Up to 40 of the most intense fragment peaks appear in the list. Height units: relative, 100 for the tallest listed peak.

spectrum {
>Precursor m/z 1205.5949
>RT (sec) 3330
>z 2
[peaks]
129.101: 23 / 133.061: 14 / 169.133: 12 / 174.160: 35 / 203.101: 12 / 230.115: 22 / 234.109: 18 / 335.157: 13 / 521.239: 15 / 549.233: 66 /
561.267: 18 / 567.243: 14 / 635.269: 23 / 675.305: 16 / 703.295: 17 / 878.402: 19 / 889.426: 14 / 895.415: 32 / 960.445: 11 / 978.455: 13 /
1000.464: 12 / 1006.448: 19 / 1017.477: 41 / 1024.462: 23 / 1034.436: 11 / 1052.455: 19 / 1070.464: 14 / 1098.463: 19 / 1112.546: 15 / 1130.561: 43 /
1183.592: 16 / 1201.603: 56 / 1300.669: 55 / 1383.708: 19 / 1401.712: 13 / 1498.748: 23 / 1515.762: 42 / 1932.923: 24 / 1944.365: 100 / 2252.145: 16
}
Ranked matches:
1. ENLFFTHQLAVTNPVSNYTTN | very likely, 90%
Modifications: none
Theoretical neutral mass: 2409.1601 Da
Matched intensity: 46%
Bond coverage: 10 of 20
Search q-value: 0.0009
Marked peaks: y1 at 133.061, y2 at 234.109, y3 at 335.157, y8 at 895.415, b7 at 889.426, b8 at 1017.477, b9 at 1130.561, b10 at 1201.603, b11 at 1300.669, b12 at 1401.712, b13 at 1515.762, b8-NH3 at 1000.464, b9-H2O at 1112.546, b10-H2O at 1183.592, b12-H2O at 1383.708, b13-NH3 at 1498.748, int. TT at 203.101, int. PVSNY at 561.267

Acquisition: The digest was prepared with trypsin.